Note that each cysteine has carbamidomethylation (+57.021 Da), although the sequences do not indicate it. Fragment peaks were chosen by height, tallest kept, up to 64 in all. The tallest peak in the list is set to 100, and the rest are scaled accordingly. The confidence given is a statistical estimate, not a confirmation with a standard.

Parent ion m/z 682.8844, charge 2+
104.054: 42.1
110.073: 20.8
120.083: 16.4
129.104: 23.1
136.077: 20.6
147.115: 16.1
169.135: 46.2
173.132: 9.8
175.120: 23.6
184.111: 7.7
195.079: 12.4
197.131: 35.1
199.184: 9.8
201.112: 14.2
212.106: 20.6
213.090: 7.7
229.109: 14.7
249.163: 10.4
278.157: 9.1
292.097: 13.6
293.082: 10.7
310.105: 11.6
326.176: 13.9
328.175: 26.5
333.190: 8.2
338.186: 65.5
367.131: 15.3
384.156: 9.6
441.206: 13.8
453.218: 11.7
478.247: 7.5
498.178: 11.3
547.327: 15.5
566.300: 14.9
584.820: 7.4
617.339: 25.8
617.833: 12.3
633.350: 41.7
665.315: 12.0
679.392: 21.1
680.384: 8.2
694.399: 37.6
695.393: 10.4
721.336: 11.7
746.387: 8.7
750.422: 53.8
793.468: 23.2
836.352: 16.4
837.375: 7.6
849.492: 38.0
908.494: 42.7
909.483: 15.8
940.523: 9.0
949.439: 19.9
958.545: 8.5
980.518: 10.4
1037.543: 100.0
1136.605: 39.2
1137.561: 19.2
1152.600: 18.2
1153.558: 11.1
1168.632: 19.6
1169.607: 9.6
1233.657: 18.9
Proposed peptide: VPPMHLADILMK (near certain, 98%)
Mods: none
Chemical formula: C62H105N15O15S2
Intensity explained: 28%
Bonds covered: 7 of 11
Protein: Protein RRP5 homolog (PDCD11, Q14690)
Position in protein: 480-491
Precursor neutral mass: 1363.754 Da
Peptide ends: one end was not made by the enzyme
Order taken from the database: P3-M4, H5-L6, D8-L10
Peak annotations:
* 338.186 = b6 2+
* 169.135 = a2
* 104.054 = Imm-M
* 633.350 = y11 2+
* 197.131 = b2
* 129.104 = y1-H2O
* 110.073 = Imm-H
* 1168.632 = y10
* 147.115 = y1
* 665.315 = int. PMHLAD
* 278.157 = y2
* 940.523 = y8
* 746.387 = b7
* 584.820 = y10 2+

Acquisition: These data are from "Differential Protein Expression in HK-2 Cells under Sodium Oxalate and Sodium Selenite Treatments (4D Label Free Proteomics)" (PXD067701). The sample derives from Homo sapiens. Sample details: strain: HK-2; material: cells. Digestion protease: trypsin. The measurements used Q Exactive as the mass spectrometer and HCD for fragmentation.